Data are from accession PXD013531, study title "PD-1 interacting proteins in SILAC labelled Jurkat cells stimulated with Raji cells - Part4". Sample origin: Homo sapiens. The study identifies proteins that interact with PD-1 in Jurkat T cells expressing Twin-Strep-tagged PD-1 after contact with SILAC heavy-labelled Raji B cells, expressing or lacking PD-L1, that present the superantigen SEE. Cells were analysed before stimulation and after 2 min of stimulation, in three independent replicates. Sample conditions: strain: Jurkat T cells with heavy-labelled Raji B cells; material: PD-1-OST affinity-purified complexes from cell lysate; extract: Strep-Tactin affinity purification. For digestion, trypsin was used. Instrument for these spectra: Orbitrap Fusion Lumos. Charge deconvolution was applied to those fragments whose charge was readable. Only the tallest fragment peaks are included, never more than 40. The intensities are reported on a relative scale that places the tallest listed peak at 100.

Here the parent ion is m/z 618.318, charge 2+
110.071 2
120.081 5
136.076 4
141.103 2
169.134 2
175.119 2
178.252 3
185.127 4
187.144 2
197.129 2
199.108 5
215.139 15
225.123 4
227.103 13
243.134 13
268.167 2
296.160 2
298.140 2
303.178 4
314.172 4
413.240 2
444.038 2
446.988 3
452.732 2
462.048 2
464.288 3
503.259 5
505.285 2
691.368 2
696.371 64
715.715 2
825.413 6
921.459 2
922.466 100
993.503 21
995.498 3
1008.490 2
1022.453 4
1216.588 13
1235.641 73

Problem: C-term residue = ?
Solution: That is arginine (R).

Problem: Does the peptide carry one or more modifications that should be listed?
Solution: Yes. Modification(s): a heavy SILAC label on R10.

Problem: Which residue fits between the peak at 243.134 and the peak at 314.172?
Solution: The gap comes to 71.038. The residue that fits is alanine (A), residue mass 71.037.

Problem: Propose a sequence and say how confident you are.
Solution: ELAPEPWVER[+10.0083], 0.99

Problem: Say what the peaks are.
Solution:
185.127 → y1 +R[+10.0083]
413.240 → y3 +VE
696.371 → y5 +PW
825.413 → y6 +E
993.503 → y8 +AP
243.134 → b2 +EL
314.172 → b3 +A
922.466 → b8
452.732 → y7-H2O++
225.123 → b2-H2O
296.160 → b3-H2O
215.139 → a2
199.108 → int(PE-CO)
227.103 → int(PE)
298.140 → int(APE)

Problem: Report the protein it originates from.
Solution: Protein HGH1 homolog (HGH1, Q9BTY7), residues 377 to 386.

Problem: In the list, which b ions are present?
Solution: b2, b3 and b8.

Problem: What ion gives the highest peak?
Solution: m/z 922.466 is due to b8, that is, the first 8 residues (ELAPEPWV), charge 1+.

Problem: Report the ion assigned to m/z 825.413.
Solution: Peak at m/z 825.413, assigned y6: the last 6 residues (EPWVER), charge 1+.